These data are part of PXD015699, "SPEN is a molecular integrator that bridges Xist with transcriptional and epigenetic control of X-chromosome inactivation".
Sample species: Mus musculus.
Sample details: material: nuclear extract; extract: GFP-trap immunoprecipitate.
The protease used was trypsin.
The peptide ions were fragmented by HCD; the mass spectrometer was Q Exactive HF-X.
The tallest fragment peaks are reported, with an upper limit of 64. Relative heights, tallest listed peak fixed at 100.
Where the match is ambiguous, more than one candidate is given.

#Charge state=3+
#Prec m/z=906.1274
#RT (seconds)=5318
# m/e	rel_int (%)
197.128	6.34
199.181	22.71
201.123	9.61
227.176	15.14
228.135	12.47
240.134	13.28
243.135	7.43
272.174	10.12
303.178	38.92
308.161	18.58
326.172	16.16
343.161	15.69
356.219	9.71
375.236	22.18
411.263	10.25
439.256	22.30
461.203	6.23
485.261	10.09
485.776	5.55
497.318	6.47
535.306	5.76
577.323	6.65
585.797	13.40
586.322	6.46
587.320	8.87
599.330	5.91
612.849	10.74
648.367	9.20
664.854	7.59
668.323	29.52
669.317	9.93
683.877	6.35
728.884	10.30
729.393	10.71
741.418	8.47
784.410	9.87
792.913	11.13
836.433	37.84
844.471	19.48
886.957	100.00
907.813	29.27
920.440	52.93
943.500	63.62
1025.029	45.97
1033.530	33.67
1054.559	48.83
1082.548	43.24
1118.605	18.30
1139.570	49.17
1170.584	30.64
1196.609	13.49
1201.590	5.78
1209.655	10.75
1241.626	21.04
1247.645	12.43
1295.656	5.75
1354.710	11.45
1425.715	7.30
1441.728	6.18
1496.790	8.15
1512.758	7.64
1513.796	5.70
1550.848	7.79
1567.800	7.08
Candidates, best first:
1. [Gln->pyro-Glu]-QTILNDYITSQQMQVNLRPDVTR	0.99
Calculated mass: 2715.3650 Da | Matched intensity: 54% | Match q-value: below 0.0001 | Source protein: Nuclear receptor corepressor 1 (Ncor1, Q60974) | Position in protein: 1617-1639
Ion assignments: 886.96 [y15++]; 943.50 [y16++]; 1139.57 [y19++]; 1025.03 [y17++]; 1082.55 [y18++]; 836.43 [y14++]; 668.32 [b6]; 199.18 [internal-IL-CO]; 439.26 [b4]; 375.24 [y3]; 308.16 [b3-H2O]; 326.17 [b3]; 343.16 [internal-LND]; 227.18 [internal-IL]; 228.14 [internal-LN]; 792.91 [y13++]; 729.39 [y12++ iso1]; 728.88 [y12++]; 411.26 [a4]; 784.41 [y13-NH3++]; 201.12 [internal-VT]; 587.32 [y5]; 664.85 [y11++]; 1567.80 [y13-NH3]; 599.33 [y10++]; 535.31 [y9++]; 485.78 [y8++]